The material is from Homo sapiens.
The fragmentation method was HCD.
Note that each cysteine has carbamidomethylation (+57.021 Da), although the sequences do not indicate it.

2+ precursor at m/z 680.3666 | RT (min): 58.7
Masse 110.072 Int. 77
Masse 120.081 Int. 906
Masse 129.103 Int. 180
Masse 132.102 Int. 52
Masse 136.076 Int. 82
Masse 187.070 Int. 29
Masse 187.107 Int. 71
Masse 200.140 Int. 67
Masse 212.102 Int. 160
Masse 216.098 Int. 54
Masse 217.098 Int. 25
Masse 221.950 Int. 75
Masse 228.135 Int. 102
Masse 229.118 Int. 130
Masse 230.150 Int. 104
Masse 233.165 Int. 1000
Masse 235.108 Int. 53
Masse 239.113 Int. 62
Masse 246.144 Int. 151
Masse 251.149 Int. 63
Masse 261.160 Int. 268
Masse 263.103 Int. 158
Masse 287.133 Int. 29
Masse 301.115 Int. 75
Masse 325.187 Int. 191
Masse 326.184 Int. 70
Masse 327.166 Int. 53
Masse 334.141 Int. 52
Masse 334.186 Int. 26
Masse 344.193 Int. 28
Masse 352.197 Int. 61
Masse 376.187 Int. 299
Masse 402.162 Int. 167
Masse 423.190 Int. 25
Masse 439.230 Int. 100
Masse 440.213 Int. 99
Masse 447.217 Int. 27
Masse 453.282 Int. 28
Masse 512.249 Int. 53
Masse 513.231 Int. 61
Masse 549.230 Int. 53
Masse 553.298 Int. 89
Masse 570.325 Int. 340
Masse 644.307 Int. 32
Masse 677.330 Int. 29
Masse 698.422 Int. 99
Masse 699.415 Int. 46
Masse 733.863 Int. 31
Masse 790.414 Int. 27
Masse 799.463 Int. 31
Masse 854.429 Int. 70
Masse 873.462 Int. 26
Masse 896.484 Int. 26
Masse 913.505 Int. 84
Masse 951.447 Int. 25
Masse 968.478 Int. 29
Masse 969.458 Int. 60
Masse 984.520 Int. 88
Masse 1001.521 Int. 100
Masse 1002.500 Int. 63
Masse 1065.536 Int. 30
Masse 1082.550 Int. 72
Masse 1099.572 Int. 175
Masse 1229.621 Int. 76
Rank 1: IFDANTKPNLNL
ID confidence: 0.99
Modified residues: none; Chemical formula: C61H98N16O19; Calculated monoisotopic mass: 1358.7194 Da; Error: -0.6 ppm; Cleavages seen: 9 of 11; Protein match: UDP-glucose 6-dehydrogenase (UGDH, O60701); Position in protein: 143-154; Residues whose order the peaks leave open: I1-F2, P8-N9
Interpreted peaks:
120.081  immonium F
132.102  y1
187.070  int DA
212.102  int PN
216.098  int NT
228.135  y2-18
229.118  y2-17
230.150  int TK
233.165  a2
235.108  int FD-28
246.144  y2
261.160  b2
263.103  int FD
287.133  int ANT
301.115  int DAN
325.187  int PNL
326.184  int NTK-18
334.141  int FDA
344.193  int NTK
376.187  b3
402.162  int DANT
439.230  int PNLN
447.217  b4
453.282  int KPNL
553.298  y5-17
570.325  y5
644.307  b6-18
698.422  y6
790.414  b7
799.463  y7
896.484  y8-17
913.505  y8
1001.521  b9
1082.550  y10-17
1099.572  y10
1229.621  y11-17